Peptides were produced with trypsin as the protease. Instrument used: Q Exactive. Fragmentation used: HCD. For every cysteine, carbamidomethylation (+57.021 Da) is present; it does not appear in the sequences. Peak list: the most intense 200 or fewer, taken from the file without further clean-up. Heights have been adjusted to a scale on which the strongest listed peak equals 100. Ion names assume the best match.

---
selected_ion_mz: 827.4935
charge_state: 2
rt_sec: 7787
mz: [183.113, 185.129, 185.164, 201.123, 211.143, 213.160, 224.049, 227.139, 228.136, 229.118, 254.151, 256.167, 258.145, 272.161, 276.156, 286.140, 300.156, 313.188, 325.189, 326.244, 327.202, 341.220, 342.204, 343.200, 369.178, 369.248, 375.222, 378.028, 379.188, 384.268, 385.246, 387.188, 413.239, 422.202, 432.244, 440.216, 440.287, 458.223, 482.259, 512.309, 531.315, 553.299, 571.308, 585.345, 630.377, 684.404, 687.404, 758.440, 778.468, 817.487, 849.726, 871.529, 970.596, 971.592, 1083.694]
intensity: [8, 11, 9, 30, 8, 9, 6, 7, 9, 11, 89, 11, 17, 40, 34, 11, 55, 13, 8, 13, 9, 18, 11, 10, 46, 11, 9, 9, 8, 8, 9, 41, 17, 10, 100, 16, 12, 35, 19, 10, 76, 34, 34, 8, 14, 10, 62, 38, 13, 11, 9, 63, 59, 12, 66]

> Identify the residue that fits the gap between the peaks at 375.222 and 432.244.
Observed 57.022, residue mass 57.021, matched to glycine (G).

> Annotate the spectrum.
276.156 y2+, 375.222 y3+, 432.244 y4+, 531.315 y5+, 630.377 y6+, 687.404 y7+, 758.440 y8+, 871.529 y9+, 970.596 y10+, 1083.694 y11+, 272.161 b3+, 343.200 b4+, 458.223 b5+, 571.308 b6+, 684.404 b7+, 258.145 y2-H2O+, 254.151 b3-H2O+, 325.189 b4-H2O+, 440.216 b5-H2O+, 553.299 b6-H2O+, 183.113 internal-SL-H2O, 185.129 internal-LA, 185.164 internal-IV-CO, 201.123 internal-SL, 213.160 internal-IV, 228.136 internal-AGV, 229.118 internal-DI, 256.167 internal-GVV, 286.140 internal-GVE, 300.156 internal-LAD, 313.188 internal-GVVG, 326.244 internal-IIV, 327.202 internal-AGVV, 341.220 internal-VLAG, 342.204 internal-DII, 387.188 internal-SLAD, 413.239 internal-LADI, 971.592 y10+ M+1

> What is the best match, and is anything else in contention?
ASLADIIVLAGVVGVEK - 99%

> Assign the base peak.
Identity of m/z 432.244: y4+ - the last 4 residues (GVEK), charge 1+.

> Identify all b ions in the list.
b3, b4, b5, b6 and b7.